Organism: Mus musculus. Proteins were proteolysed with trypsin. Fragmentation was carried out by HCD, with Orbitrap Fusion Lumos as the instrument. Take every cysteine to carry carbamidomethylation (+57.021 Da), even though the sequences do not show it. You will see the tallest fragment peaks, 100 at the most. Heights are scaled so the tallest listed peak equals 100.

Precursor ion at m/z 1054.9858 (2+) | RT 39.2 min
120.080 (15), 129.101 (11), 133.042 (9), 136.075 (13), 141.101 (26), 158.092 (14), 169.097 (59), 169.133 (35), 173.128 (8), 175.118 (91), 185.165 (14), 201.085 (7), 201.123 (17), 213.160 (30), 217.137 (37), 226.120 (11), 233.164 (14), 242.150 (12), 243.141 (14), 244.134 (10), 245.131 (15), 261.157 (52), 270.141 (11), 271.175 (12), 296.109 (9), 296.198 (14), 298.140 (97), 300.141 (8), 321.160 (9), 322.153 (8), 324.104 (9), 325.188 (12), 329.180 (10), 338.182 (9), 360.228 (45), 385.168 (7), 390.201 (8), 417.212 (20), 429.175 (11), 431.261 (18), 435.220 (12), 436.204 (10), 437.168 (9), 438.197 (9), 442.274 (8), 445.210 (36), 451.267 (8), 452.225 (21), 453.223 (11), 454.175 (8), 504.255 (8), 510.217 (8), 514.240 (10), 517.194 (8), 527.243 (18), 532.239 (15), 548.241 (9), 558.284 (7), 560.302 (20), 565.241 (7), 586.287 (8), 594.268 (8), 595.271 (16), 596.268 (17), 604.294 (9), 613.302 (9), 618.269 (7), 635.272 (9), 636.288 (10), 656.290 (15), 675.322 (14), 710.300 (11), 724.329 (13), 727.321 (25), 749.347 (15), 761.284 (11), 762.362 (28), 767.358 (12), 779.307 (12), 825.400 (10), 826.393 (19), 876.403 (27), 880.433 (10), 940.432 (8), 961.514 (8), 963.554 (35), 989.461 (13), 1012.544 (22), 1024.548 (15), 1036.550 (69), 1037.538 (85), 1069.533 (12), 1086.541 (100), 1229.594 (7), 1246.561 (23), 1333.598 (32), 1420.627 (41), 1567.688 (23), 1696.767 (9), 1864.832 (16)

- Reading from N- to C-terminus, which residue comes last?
  Lysine, written K.

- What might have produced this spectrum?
  IMPAEFSSCPLNSDEAVNK
P(correct): 99%
Other candidates: -

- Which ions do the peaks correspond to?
  120.080 imm(F), 129.101 y1-H2O, 133.042 imm(C(cam)), 217.137 a2, 244.134 y2-NH3, 245.131 b2, 261.157 y2, 298.140 internal PAE, 325.188 internal PLN, 360.228 y3, 431.261 y4, 445.210 internal PAEF, 527.243 internal PLNSD, 532.239 internal PAEFS, 560.302 y5, 656.290 internal PLNSDE, 675.322 y6, 762.362 y7, 876.403 y8, 1086.541 y10, 1246.561 y11, 1333.598 y12, 1420.627 y13, 1567.688 y14, 1696.767 y15, 1864.832 y17

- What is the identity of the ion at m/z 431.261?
  The peak at m/z 431.261 is assigned to y4, which represents the last 4 residues (AVNK), charge 1+.